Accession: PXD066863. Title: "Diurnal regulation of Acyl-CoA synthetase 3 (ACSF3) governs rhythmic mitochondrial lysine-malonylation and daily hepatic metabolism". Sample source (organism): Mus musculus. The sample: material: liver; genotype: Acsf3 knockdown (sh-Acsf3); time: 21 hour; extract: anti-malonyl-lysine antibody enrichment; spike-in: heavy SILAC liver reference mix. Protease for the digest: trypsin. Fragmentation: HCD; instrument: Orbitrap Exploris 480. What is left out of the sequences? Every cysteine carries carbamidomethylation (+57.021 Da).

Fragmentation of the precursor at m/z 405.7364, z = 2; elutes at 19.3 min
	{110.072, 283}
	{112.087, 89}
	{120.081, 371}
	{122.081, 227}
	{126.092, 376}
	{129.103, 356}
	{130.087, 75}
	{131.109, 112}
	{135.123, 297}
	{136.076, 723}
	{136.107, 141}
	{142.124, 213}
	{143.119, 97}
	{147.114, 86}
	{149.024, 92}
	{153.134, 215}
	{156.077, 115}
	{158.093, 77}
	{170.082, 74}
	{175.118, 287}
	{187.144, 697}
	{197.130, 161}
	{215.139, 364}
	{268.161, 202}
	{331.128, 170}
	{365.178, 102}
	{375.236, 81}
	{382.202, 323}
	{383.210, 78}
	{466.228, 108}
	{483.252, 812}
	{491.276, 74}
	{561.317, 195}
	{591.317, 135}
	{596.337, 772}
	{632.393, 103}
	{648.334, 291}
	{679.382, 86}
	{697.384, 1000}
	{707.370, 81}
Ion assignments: y1 at 153.13, y2 at 268.16, y3 at 382.20, y4 at 483.25, y5 at 596.34, y6 at 697.38, b2 at 215.14, y1-H2O at 135.12, y1-NH3 at 136.11, y3-NH3 at 365.18, y4-NH3 at 466.23, y6-H2O at 679.38, b2-H2O at 197.13, a2 at 187.14, internal-TND at 331.13
Leading candidate: ITITNDK(+6.02)
Reliability: confident, 99%
Modifications: a heavy SILAC label on K7; Formula: C28[13C]6H61N9O13; Monoisotopic mass: 809.4590 Da; Error: -0.9 ppm; Bonds covered: 6 of 6; Neutral mass: 809.458 Da; Order not shown by the fragments: none